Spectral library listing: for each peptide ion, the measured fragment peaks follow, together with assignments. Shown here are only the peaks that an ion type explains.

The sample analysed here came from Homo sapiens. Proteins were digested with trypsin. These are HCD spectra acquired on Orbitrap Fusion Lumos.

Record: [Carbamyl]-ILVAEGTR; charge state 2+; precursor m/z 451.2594
129.1022 71 a1
157.0971 44 b1
175.1189 13 y1
270.1810 44 b2
333.1879 20 y3
369.2495 8 b3
462.2304 22 y4
533.2672 92 y5
632.3352 100 y6
745.4189 65 y7
How sure: good, 90%

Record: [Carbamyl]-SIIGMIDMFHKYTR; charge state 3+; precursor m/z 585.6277
161.0741 4 int(GM-CO)
175.1187 3 y1
189.0690 3 int(GM)
216.1340 2 a2
226.1183 40 b2-H2O
244.1289 10 b2
276.1664 3 y2
302.1530 5 int(IGM)
352.6953 3 y5++
357.2129 6 b3
360.1586 2 int(MID)
414.2343 4 b4
417.1797 4 int(GMID)
426.2295 3 y6++
439.2296 9 y3
491.7495 8 y7++
549.2630 12 y8++
567.3243 11 y4
605.8049 19 y9++
671.3248 15 y10++
690.8302 2 y11-H2O++
691.3293 3 y11-NH3++
699.8355 100 y11++
704.3828 17 y5
747.8717 2 y12-NH3++
756.3773 43 y12++
756.8788 50 y12++ 13C
812.9197 3 y13++
851.4508 14 y6
982.4908 9 y7
1097.5176 22 y8
1210.6012 7 y9
How sure: good, 90%

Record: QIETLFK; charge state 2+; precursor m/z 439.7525
102.0549 14 immonium E
120.0807 31 immonium F
129.1022 29 y1-H2O
130.0862 20 y1-NH3
147.1127 41 y1
187.1438 5 int(TL-CO)
197.1282 78 int(TL-H2O)
214.1547 19 a2
215.1387 7 int(TL)
224.1390 10 b2-H2O
225.1230 11 b2-NH3
276.1702 7 y2-H2O
294.1808 54 y2
326.1706 11 int(IET-H2O)
344.1811 6 int(IET)
353.1815 6 b3-H2O
354.1654 6 b3-NH3
407.2647 16 y3
430.7468 100 prec-H2O++
454.2289 18 b4-H2O
455.2129 8 b4-NH3
508.3120 35 y4
567.3124 21 b5-H2O
619.3435 28 y5-H2O
637.3539 55 y5
714.3801 8 b6-H2O
750.4371 7 y6
How sure: firm, 99%